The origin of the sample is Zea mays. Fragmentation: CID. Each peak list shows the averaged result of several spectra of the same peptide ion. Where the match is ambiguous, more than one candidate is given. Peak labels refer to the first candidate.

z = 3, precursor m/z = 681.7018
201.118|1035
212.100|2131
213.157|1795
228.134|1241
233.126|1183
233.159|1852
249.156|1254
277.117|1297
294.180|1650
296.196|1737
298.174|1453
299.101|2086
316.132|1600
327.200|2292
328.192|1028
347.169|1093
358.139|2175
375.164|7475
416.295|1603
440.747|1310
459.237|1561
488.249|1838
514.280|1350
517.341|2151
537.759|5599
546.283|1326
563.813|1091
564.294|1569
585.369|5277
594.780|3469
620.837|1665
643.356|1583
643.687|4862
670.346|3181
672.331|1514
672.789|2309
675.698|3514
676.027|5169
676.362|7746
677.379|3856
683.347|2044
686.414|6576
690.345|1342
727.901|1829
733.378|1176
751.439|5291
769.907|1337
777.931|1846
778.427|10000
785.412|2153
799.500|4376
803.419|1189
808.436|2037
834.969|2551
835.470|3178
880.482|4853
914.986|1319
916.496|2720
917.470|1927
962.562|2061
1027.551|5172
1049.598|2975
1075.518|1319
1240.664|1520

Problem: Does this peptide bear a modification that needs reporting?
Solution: Yes, the peptide has deamidation on Q11.

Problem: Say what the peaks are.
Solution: y3+ +LKR (416.295); y4+ +T (517.341); y6+ +AY (751.439); y7+ +Q[Deamidated] (880.482); y7++ (440.747); y8+ +F (1027.551); y8++ (514.280); y9++ +V (563.813); y10+ +N (1240.664); y10++ (620.837); y11++ +L (677.379); y12++ +T (727.901); y13++ +T (778.427); y14++ +I (834.969); y15++ +Y (916.496); y16+++ +P (643.687); b2+ +NP (212.100); b3+ +Y (375.164); b4+ +I (488.249); b6+ +TT (690.345); b7+ +L (803.419); b8+ +N (917.470); y13-NH3++ (769.907); b3-NH3+ (358.139); b6-H2O+ (672.331); b7-H2O+ (785.412); a3+ (347.169); parent-H2O+++ (675.698); parent-NH3+++ (676.027); internal-LN (228.134); internal-FQ[Deamidated] (277.117); internal-LNV (327.200); parent-NH3+++ 13C (676.362); y14++ 13C (835.470)

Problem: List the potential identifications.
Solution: NPYITTLNVFQ[Deamidated]AYTLKR
P(correct): 99%